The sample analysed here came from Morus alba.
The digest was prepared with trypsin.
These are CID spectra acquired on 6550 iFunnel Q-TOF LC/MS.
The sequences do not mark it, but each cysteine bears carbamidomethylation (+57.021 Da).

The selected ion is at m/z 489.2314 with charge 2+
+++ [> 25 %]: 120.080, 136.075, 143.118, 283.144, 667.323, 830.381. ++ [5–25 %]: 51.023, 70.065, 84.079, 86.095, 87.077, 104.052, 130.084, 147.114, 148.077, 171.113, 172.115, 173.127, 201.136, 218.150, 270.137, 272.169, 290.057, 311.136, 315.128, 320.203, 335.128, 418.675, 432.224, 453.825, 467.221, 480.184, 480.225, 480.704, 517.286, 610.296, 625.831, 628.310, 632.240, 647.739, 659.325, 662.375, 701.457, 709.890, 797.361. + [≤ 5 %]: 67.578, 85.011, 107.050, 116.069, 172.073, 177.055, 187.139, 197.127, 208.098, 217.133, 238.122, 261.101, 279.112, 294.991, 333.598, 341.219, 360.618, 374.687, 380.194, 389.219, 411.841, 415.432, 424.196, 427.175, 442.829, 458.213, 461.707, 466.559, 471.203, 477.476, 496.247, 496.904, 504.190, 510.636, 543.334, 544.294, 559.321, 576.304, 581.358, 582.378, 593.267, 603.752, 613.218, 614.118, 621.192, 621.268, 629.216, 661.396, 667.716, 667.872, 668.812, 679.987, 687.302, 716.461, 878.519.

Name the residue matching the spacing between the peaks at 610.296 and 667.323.
Peak-to-peak difference 57.027; matches glycine (G), residue mass 57.021.

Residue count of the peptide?
Its length is 8 residues.

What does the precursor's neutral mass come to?
It comes to 976.448 Da, via (m/z − 1.00728) × 2.

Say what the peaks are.
y1 +K (147.114), y2 +A (218.150), y5 +NMF (610.296), y6 +G (667.323), y7 +Y (830.381), b2 +FY (311.136), y1-NH3 (130.084), y5-NH3 (593.267), a2 (283.144), parent-H2O++ (480.225), GN internal (172.073), K-NH3 immonium (84.079), M immonium (104.052), F immonium (120.080), Y immonium (136.075)

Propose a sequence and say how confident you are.
FYGNMFAK
Assignment confidence: 0.95

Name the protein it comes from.
peptidylprolyl isomerase (L484_015821, W9RDP0, Morus notabilis), residues 521 to 528.

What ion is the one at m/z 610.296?
Peak m/z 610.296 -> y5: the last 5 residues (NMFAK), charge 1+.

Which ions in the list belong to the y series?
y1, y2, y5, y6 and y7.